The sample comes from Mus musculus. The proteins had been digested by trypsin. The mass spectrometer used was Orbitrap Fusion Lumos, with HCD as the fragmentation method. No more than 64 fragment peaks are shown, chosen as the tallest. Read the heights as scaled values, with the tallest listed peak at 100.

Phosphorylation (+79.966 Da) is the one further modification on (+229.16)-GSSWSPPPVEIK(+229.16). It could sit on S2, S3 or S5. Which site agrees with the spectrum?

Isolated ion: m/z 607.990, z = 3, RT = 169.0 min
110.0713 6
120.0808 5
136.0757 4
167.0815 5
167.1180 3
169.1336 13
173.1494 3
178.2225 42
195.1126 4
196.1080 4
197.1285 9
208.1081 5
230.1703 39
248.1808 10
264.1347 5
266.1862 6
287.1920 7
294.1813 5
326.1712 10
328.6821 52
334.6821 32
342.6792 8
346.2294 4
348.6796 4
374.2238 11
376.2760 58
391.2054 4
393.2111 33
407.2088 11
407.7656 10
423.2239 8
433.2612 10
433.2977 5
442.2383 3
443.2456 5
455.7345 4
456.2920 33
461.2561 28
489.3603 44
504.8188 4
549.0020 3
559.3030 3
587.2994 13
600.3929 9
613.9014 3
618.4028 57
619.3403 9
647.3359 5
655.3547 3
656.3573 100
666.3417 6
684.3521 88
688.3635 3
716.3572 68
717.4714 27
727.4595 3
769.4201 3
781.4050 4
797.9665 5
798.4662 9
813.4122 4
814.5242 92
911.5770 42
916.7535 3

Site = S5; peptide = (+229.16)-GSSWS(+79.97)PPPVEIK(+229.16). The site that agrees with b3 at 461.2561 and b4 at 647.3359 is S5 and not S3. Judged by b2 at 374.2238, b3 at 461.2561 and b4 at 647.3359, the fit is to S5 and not to S2.

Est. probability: 0.99
What each peak is:
814.5242,y5
716.3572,b5-H3PO4
376.2760,y1
618.4028,y3
489.3603,y2
911.5770,y6
230.1703,cleaved tag
456.2920,y6++
461.2561,b3
717.4714,y4
169.1336,int(PV-CO)
374.2238,b2
326.1712,int(PVE)
407.7656,y5++
433.2612,a3
600.3929,y3-H2O
197.1285,int(PV)
619.3403,a4
423.2239,int(PPVE)
287.1920,b1
647.3359,b4
443.2456,b3-H2O
294.1813,int(PPV)
346.2294,a2
195.1126,int(PP)
813.4122,b6-H3PO4
504.8188,y7++
167.1180,int(PP-CO)